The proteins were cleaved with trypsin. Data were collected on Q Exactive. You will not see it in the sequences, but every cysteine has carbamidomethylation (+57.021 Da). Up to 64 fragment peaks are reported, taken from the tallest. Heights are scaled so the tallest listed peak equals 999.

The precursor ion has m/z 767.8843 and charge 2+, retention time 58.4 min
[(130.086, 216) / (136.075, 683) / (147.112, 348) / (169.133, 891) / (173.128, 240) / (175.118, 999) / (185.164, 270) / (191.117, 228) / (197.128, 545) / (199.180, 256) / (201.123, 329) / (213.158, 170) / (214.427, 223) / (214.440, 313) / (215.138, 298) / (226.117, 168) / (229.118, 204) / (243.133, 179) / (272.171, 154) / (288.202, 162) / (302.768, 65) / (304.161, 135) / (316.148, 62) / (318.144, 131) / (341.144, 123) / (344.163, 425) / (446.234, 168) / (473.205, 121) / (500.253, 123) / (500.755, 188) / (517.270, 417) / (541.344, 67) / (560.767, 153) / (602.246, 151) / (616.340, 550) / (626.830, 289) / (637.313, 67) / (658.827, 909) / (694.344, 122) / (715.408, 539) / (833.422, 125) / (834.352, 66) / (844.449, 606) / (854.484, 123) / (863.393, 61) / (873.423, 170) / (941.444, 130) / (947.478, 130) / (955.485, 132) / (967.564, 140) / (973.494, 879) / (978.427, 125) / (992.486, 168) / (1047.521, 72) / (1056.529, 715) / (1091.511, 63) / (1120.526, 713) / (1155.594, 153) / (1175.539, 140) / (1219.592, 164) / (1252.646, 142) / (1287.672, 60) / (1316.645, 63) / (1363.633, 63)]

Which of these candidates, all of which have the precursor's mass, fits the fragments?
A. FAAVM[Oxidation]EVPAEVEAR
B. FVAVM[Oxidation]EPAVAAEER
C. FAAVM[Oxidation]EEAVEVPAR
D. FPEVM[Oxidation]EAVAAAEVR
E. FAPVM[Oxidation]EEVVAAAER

(E)
The number of matched b and y ions is 5 for A, 3 for B, 5 for C, 4 for D and 14 for E.

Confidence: secure, 99%
Annotated peaks: {"int. PV-CO": 169.133, "y1": 175.118, "a2": 191.117, "int. PV": 197.128, "int. EV-CO": 201.123, "int. EV": 229.118, "y2": 304.161, "int. PVM[Oxidation]": 344.163, "y4": 446.234, "int. PVM[Oxidation]E": 473.205, "y5": 517.270, "y10(2+)": 560.767, "int. PVM[Oxidation]EE": 602.246, "y6": 616.340, "y12-CH4SO(2+)": 626.830, "y12(2+)": 658.827, "y13(2+)": 694.344, "y7": 715.408, "y8": 844.449, "y9-H2O": 955.485, "y9": 973.494, "y10-CH4SO": 1056.529, "y10": 1120.526, "y11-CH4SO": 1155.594, "y11": 1219.592, "y12-CH4SO": 1252.646, "y12": 1316.645}